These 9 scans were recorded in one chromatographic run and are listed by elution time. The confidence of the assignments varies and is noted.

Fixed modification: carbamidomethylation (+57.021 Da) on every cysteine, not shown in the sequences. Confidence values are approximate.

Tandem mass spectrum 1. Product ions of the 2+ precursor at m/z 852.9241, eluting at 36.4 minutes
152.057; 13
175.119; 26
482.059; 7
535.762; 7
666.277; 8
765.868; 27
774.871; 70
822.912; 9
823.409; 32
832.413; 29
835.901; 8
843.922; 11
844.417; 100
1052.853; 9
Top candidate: unknown

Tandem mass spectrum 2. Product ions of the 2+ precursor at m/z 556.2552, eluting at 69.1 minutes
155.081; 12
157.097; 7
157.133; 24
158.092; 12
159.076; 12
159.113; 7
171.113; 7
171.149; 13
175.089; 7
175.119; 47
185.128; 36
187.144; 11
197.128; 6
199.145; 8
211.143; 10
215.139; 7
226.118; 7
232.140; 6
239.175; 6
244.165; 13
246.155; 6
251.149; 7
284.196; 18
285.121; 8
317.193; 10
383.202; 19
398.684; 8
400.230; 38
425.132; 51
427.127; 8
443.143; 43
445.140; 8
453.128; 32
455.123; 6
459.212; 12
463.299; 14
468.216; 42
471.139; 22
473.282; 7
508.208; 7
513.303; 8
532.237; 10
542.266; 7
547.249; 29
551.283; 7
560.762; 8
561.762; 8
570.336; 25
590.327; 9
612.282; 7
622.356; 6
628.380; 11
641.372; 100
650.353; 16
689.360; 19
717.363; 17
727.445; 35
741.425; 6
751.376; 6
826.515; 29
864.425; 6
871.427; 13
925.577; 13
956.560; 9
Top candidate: unidentified
Several fragments fit a peptide of similar m/z: LAVVVDRLPK, charge 2, m/z 555.36; its peaks: b2 185.128, y2 244.165, b3 284.196, y5 628.380, y6 727.445, y7 826.515, y8 925.577

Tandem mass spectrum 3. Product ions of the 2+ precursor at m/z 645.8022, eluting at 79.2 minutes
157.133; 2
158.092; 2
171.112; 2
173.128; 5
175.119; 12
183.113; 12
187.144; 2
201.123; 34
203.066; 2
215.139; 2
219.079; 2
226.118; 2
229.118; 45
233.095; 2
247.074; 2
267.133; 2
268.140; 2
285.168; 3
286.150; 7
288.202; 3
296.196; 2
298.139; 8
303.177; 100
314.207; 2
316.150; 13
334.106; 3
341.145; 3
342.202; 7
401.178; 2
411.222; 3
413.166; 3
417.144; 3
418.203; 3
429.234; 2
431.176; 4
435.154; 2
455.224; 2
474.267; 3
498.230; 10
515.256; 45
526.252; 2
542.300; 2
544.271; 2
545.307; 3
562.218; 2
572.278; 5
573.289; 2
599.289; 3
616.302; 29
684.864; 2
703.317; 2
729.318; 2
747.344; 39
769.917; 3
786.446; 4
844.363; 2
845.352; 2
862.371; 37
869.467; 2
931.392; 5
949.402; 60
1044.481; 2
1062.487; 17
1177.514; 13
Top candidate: unidentified

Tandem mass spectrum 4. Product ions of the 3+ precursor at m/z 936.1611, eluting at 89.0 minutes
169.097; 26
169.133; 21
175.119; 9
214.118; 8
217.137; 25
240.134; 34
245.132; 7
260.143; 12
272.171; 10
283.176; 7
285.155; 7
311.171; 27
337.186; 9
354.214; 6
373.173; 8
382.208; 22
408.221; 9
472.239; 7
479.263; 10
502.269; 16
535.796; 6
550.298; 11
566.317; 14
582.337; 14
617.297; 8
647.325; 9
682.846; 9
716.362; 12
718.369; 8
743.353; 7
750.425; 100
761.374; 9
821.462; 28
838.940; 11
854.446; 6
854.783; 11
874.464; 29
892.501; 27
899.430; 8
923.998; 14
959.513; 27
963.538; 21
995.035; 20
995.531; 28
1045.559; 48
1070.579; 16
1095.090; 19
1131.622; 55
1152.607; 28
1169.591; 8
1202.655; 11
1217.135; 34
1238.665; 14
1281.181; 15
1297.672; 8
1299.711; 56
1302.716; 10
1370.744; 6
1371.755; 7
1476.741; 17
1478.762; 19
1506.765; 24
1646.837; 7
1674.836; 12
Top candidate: unidentified

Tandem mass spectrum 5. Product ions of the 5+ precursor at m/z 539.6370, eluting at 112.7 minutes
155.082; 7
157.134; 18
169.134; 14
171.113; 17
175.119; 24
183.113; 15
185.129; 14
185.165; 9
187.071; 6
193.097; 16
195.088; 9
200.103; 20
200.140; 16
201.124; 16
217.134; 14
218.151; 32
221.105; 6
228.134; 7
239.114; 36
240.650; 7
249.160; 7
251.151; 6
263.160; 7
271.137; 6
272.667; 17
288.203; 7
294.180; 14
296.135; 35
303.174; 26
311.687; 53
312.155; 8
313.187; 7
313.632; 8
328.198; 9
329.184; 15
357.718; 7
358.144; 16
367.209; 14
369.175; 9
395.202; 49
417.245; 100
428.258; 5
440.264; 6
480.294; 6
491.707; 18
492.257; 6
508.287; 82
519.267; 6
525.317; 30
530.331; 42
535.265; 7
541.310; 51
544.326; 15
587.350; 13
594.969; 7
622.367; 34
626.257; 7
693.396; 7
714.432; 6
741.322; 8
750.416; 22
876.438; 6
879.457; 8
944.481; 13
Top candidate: unknown

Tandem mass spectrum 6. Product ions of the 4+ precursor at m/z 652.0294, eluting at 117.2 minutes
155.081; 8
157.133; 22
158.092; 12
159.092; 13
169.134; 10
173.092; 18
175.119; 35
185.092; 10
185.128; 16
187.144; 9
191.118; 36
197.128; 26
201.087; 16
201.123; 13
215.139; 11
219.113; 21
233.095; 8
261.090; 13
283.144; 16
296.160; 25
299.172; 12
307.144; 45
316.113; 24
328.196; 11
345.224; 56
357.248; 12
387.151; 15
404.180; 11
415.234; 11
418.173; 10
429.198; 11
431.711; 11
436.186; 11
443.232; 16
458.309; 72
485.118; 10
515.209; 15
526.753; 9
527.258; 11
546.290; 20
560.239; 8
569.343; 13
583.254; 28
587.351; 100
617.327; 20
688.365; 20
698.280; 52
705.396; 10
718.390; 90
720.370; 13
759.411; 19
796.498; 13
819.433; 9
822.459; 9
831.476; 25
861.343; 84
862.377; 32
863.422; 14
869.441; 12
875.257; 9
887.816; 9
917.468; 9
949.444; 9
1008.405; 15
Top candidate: unassigned

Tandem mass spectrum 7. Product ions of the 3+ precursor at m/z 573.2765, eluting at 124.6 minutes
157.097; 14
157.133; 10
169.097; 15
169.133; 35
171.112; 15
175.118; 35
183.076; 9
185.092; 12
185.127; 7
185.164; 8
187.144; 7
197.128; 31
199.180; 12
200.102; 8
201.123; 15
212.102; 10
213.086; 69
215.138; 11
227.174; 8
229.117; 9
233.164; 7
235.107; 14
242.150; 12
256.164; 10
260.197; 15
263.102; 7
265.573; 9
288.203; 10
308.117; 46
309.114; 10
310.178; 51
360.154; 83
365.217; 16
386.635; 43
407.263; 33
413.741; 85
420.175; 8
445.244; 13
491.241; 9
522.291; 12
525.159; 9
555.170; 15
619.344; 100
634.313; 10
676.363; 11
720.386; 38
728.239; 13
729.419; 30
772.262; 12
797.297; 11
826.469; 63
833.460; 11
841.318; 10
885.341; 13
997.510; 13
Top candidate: no peptide assigned

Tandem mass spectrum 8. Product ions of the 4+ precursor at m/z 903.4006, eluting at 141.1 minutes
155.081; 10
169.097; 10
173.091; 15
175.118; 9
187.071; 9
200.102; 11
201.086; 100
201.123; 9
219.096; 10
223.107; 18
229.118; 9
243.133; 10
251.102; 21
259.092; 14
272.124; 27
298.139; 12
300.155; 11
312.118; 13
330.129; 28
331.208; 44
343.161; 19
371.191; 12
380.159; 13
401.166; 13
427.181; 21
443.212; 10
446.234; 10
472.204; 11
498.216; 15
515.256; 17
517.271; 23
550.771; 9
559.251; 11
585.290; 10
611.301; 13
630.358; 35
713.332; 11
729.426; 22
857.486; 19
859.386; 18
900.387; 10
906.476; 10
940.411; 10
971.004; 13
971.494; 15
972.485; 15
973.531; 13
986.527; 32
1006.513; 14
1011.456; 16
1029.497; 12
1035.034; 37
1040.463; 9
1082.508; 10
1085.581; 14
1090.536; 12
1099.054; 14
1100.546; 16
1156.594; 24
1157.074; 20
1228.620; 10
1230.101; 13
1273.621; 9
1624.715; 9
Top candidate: unknown
Several fragments fit a peptide of similar m/z: YSFDQGAEADRLEAAVEQVLADGVR, charge 3, m/z 903.77; its peaks: y1 175.118, b2 251.102, y3 331.208, y4 446.234, y5 517.271, y6 630.358, y7 729.426, y8 857.486, y9 986.527, b15 1624.715

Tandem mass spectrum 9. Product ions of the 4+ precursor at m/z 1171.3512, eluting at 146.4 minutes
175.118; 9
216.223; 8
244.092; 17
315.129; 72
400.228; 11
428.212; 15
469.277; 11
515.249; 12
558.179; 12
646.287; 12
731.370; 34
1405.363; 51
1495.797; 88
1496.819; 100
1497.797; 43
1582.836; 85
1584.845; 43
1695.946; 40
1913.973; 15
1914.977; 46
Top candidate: unassigned
Several fragments fit a peptide of similar m/z: DQAISMISPLIDQVVGELGAER, charge 2, m/z 1171.11; its peaks: y1 175.118, b2 244.092, b3 315.129, b4 428.212, b5 515.249, b6 646.287, y7 731.370, y15 1582.836

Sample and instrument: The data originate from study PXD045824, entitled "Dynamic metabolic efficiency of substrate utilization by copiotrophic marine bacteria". Species listed for the study: Alteromonas macleodii and Ruegeria pomeroyi DSS-3. Recorded for this sample: strain: DSS-3; material: cells; medium: acetate. Protease for the digest: trypsin. Acquisition instrument: Orbitrap Fusion.